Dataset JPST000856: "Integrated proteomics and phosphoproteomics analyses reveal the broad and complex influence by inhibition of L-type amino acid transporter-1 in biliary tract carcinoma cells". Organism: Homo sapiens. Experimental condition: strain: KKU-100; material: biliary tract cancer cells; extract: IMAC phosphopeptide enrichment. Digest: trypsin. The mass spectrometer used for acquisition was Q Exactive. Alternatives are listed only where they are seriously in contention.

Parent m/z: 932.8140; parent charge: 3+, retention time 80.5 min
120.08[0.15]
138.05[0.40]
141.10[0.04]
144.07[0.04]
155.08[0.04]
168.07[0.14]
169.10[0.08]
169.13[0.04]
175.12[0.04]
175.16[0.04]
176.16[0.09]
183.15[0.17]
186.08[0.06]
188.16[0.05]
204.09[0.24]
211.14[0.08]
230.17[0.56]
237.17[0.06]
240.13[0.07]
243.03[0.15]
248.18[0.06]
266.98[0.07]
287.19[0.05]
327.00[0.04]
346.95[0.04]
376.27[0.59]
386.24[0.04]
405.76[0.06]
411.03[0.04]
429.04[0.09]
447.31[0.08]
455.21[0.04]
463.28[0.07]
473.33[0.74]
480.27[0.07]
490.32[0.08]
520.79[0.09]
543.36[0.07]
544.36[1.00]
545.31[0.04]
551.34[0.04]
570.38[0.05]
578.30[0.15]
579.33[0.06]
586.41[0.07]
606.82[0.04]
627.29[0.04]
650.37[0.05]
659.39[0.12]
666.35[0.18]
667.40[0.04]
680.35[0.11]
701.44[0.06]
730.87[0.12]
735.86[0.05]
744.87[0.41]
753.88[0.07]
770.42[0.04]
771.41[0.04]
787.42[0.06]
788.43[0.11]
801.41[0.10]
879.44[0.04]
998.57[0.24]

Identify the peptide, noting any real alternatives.
[TMT6plex]-GPK[TMT6plex]S[Phospho]DDDGFEIVPIEDPAK[TMT6plex], probability 99%

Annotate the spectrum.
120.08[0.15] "imm(F)"
138.05[0.40] "unassigned"
141.10[0.04] "internal PA-CO"
144.07[0.04] "unassigned"
155.08[0.04] "unassigned"
168.07[0.14] "unassigned"
169.10[0.08] "internal PA"
169.13[0.04] "unassigned"
175.12[0.04] "unassigned"
175.16[0.04] "unassigned"
176.16[0.09] "unassigned"
183.15[0.17] "internal PI-CO"
186.08[0.06] "unassigned"
188.16[0.05] "unassigned"
204.09[0.24] "unassigned"
211.14[0.08] "internal PI"
230.17[0.56] "intact tag"
237.17[0.06] "unassigned"
240.13[0.07] "unassigned"
243.03[0.15] "unassigned"
248.18[0.06] "unassigned"
266.98[0.07] "unassigned"
287.19[0.05] "b1"
327.00[0.04] "unassigned"
346.95[0.04] "unassigned"
376.27[0.59] "y1"
386.24[0.04] "unassigned"
405.76[0.06] "b4-H3PO4++"
411.03[0.04] "unassigned"
429.04[0.09] "unassigned"
447.31[0.08] "y2"
455.21[0.04] "internal PIED"
463.28[0.07] "b5-H3PO4++"
473.33[0.74] "unassigned"
480.27[0.07] "unassigned"
490.32[0.08] "unassigned"
520.79[0.09] "b6-H3PO4++"
543.36[0.07] "unassigned"
544.36[1.00] "y3"
545.31[0.04] "unassigned"
551.34[0.04] "unassigned"
570.38[0.05] "unassigned"
578.30[0.15] "b7-H3PO4++"
579.33[0.06] "unassigned"
586.41[0.07] "unassigned"
606.82[0.04] "b8-H3PO4++"
627.29[0.04] "b7++"
650.37[0.05] "unassigned"
659.39[0.12] "y4"
666.35[0.18] "unassigned"
667.40[0.04] "unassigned"
680.35[0.11] "b9-H3PO4++"
701.44[0.06] "unassigned"
730.87[0.12] "unassigned"
735.86[0.05] "unassigned"
744.87[0.41] "b10-H3PO4++"
753.88[0.07] "unassigned"
770.42[0.04] "y5-H2O"
771.41[0.04] "y5-NH3"
787.42[0.06] "unassigned"
788.43[0.11] "y5"
801.41[0.10] "b11-H3PO4++"
879.44[0.04] "unassigned"
998.57[0.24] "y7"

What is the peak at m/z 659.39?
Ion: y4. m/z: 659.39. Corresponds to the last 4 residues (DPAK), charge 1+.

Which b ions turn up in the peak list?
b1 and b7.

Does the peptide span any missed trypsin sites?
1, located after K3.

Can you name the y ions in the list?
y1, y2, y3, y4, y5 and y7.